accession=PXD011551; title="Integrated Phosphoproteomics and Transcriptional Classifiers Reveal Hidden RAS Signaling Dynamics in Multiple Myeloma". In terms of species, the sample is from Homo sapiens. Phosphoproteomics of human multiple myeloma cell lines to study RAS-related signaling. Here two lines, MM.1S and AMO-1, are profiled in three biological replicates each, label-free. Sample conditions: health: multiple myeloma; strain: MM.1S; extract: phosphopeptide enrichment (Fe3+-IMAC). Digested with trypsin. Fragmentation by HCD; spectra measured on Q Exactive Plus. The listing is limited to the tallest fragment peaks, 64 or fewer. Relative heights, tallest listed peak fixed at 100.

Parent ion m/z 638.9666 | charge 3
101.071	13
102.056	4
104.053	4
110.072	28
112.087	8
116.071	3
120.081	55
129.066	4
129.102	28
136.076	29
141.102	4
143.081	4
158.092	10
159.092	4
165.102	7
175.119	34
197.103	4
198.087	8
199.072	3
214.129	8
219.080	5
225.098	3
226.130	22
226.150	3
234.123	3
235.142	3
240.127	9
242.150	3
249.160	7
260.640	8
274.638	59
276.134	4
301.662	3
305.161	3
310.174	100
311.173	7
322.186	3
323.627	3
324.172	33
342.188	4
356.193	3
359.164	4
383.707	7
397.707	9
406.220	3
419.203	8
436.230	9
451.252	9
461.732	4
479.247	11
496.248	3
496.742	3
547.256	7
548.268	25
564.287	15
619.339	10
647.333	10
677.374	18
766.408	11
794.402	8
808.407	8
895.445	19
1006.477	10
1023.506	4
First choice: GRQHS[+79.9663]VFQSMLQNFR [firm]
PTMs: phosphorylation on S5 | Calculated monoisotopic mass: 1913.8720 Da | Bonds covered: 12 of 14 | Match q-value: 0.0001 | From protein: G protein-regulated inducer of neurite outgrowth 3 (GPRIN3, Q6ZVF9) | Position in protein: 747-761 | Order not fixed by the main ion series: G1-R2, V6-F7
Fragment assignments: 274.64: b5-H3PO4²⁺; 120.08: Imm-F; 175.12: y1; 324.17: b3-H2O; 110.07: Imm-H; 548.27: b5-H3PO4; 895.45: y7; 677.37: y5; 564.29: y4; 101.07: Imm-Q; 479.25: b4; 647.33: b6-H3PO4; 1006.48: y8-NH3; 158.09: y1-NH3; 451.25: a4; 397.71: b7-H3PO4²⁺; 436.23: y3; 240.13: b4²⁺; 808.41: y6; 794.40: b7-H3PO4; 112.09: Imm-R-NH3; 419.20: y3-NH3; 214.13: b2; 547.26: y4-NH3; 219.08: int(SM); 104.05: Imm-M; 197.10: b2-NH3; 461.73: b8-H3PO4²⁺; 1023.51: y8; 342.19: b3; 276.13: int(FQ); 305.16: y2-NH3; 242.15: int(LQ); 322.19: y2; 323.63: b5²⁺; 356.19: int(LQN)